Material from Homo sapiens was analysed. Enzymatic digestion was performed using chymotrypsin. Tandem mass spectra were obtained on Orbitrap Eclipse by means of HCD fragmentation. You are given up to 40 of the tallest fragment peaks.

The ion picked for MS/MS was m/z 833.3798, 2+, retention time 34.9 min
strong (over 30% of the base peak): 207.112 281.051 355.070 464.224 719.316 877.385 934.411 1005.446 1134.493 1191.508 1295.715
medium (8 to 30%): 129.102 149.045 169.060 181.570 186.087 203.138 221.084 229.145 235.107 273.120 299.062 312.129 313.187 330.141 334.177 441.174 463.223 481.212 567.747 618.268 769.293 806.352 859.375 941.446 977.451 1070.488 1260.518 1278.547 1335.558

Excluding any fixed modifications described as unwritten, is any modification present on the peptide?
Yes, it is modified: oxidation on M4.

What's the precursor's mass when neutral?
1664.745 Da; that is (m/z − 1.00728) times 2.

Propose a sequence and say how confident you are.
- SFVM[Oxidation]HTSAGAEGSGQAL, probability 99%

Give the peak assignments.
internal GQ 186.087, y2 203.138, a2 207.112, b2 235.107, internal SGQ 273.120, y3-H2O 313.187, internal GSGQ 330.141, b3 334.177, b4 481.212, b11++ 567.747, b5 618.268, b6 719.316, b7 806.352, b8-H2O 859.375, b8 877.385, b9 934.411, b10-CH4SO 941.446, a10 977.451, b10 1005.446, b11-CH4SO 1070.488, b11 1134.493, b12 1191.508, b13-H2O 1260.518, b13 1278.547, b14 1335.558

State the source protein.
Collagen alpha-1(IV) chain (COL4A1, P02462), residues 1582 to 1598.

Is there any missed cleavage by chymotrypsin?
The peptide has 1, after F2.

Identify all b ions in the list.
b2, b3, b4, b5, b6, b7, b8, b9, b10, b11, b12, b13 and b14.